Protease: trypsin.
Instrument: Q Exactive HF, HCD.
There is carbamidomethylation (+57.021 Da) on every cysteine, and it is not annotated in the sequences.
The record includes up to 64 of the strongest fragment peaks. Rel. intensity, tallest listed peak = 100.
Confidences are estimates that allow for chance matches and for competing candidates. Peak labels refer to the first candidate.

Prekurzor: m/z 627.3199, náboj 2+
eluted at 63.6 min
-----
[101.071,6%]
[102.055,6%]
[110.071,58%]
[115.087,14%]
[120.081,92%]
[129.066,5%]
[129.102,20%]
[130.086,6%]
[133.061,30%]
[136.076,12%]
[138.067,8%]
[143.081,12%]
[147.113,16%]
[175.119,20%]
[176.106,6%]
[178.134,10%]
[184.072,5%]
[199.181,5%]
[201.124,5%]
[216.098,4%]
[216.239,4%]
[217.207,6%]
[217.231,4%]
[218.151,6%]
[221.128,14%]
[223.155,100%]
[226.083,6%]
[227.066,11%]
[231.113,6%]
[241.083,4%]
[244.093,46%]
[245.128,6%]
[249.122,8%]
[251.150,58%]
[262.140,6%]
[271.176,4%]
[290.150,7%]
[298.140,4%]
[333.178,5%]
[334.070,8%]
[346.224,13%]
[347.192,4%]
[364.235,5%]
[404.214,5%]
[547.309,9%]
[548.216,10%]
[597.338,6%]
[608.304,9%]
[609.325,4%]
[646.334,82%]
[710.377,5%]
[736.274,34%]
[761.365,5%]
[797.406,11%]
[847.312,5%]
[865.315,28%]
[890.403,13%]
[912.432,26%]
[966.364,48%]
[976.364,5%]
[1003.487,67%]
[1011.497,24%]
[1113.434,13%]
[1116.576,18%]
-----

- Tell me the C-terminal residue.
  Arginine, i.e. R.

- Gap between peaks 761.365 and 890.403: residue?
  Measured gap 129.038 versus residue mass 129.043: a match to glutamate (E).

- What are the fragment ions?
  y1 +R = 175.119, y5 = 646.334, y6 +D = 761.365, y7 +E = 890.403, y8 +I = 1003.487, y9 +I = 1116.576, b2 +HI = 251.150, b3 +I = 364.235, b5 +ED = 608.304, y2-NH3 = 271.176, b3-H2O = 346.224, a2 = 223.155, immonium E = 102.055, immonium H = 110.071

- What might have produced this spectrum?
  1. HIIEDPCTLR	0.99
Likely interfering peptide: DQVDSYSLEAK (2+), giving y1 = 147.113, y2 = 218.151, b2 = 244.093, y3 = 347.192, y5 = 547.309, y6 = 710.377, y7 = 797.406, y8 = 912.432, y9 = 1011.497